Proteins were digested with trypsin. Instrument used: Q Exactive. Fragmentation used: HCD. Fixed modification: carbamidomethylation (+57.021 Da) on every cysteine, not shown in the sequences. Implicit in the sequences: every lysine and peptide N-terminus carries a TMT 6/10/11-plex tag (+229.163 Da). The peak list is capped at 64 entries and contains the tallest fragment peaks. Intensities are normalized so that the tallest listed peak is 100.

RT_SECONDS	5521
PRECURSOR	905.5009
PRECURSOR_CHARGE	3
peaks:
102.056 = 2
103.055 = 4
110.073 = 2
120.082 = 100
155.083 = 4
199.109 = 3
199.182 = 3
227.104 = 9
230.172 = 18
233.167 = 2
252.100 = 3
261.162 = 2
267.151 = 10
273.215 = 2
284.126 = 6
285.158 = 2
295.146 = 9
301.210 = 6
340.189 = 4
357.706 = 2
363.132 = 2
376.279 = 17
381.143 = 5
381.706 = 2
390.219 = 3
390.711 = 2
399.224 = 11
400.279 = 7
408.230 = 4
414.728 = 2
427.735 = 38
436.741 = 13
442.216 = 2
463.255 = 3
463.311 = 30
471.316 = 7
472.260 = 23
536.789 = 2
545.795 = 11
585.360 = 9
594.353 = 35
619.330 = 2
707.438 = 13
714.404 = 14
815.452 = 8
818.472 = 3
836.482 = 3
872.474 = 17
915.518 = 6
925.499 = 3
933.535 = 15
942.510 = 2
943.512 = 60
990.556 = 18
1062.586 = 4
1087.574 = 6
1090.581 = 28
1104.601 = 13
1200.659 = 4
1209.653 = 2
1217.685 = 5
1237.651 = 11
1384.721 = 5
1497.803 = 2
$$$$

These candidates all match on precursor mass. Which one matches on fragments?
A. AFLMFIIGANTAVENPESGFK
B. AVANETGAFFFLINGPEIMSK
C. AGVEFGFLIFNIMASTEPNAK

AVANETGAFFFLINGPEIMSK, labeled B.

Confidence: 90%
Ions assigned: 376.279 (y1), 463.311 (y2), 594.353 (y3), 707.438 (y4), 836.482 (y5), 933.535 (y6), 990.556 (y7), 1104.601 (y8), 1217.685 (y9), 301.210 (b1), 400.279 (b2), 471.316 (b3), 585.360 (b4), 714.404 (b5), 815.452 (b6), 872.474 (b7), 943.512 (b8), 1090.581 (b9), 1237.651 (b10), 1384.721 (b11), 1497.803 (b12), 818.472 (y5-H2O), 915.518 (y6-H2O), 1087.574 (y8-NH3), 1200.659 (y9-NH3), 925.499 (b8-H2O), 273.215 (a1), 1062.586 (a9), 1209.653 (a10), 155.083 (GP internal), 199.109 (PE-CO internal), 227.104 (PE internal), 233.167 (FL-CO internal), 261.162 (FL internal), 267.151 (FF-CO internal), 284.126 (GPE internal), 285.158 (VAN internal), 295.146 (FF internal), 340.189 (PEI internal), 408.230 (FFL internal), 442.216 (FFF internal), 102.056 (imm(E)), 120.082 (imm(F)), 230.172 (tag ion)